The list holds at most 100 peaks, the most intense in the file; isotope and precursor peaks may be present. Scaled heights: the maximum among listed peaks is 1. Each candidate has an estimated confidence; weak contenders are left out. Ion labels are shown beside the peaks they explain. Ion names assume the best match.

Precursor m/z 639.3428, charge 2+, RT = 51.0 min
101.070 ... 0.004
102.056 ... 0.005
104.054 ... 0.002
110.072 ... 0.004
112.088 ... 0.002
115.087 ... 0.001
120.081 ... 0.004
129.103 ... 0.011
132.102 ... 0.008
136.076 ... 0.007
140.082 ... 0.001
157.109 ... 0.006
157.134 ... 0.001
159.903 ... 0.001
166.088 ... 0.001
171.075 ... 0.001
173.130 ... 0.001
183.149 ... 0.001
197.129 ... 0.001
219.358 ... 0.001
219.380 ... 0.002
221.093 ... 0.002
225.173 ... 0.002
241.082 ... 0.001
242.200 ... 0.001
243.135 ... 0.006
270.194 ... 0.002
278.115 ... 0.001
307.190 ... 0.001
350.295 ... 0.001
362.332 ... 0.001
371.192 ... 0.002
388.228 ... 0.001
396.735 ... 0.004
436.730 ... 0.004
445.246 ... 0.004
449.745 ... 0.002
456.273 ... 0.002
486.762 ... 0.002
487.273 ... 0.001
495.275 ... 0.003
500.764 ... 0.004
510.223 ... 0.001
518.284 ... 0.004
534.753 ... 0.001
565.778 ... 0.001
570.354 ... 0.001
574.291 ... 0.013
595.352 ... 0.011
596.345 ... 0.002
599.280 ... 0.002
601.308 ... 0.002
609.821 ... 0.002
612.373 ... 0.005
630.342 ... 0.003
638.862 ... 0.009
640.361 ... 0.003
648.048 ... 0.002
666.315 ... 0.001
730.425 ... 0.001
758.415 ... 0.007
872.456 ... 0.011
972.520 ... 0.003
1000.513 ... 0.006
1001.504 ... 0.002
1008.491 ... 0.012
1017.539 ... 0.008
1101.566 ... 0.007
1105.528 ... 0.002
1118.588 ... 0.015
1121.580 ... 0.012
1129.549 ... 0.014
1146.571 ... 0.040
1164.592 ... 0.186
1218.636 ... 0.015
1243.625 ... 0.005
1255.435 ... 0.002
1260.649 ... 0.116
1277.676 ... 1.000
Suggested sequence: no reliable match

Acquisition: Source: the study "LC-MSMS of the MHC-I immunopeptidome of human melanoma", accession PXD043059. Origin (species): Homo sapiens. Sample conditions: extract: MHC class I immunoprecipitated peptides. Digestion: none; peptides measured without protease treatment. Instrument | orbitrap.